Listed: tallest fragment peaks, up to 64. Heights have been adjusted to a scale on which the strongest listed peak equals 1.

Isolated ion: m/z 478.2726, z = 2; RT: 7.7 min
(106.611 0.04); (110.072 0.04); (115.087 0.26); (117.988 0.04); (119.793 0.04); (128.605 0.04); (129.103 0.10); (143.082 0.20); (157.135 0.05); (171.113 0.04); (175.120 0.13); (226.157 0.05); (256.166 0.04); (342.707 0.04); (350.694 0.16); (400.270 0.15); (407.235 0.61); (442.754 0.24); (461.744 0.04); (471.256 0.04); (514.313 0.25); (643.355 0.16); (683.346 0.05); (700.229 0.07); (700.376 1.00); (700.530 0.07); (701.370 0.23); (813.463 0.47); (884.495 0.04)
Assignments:
y1 +R: 175.120
y3 +PK: 400.270
y4 +N: 514.313
y5 +E: 643.355
y6 +G: 700.376
y6²⁺: 350.694
y7 +L: 813.463
y7²⁺: 407.235
y8 +A: 884.495
y8²⁺: 442.754
b2 +AA: 143.082
b3 +L: 256.166
y6-NH3: 683.346
a2: 115.087
int(LG): 171.113
int(PK): 226.157
Putative peptide: AALGENPKR [very high]
Mods: none; Formula: C40H70N14O13; Monoisotopic mass: 954.5247 Da; Mass error: +6.2 ppm; Matched intensity: 82%; Cleavages seen: 7 of 8; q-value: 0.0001; Order taken from the database: P7-K8

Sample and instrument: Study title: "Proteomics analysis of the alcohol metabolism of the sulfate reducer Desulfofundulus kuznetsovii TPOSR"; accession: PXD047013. Sample origin: Desulfofundulus sp. TPOSR. Recorded for this sample: strain: TPOSR (DSM 110707); genome: GCF_011393055.1; material: cells; treatment: lactate (20 mM) as electron donor; time: mid-exponential phase. The proteins were cleaved with trypsin. How were the spectra acquired? On Orbitrap Exploris 480, using HCD.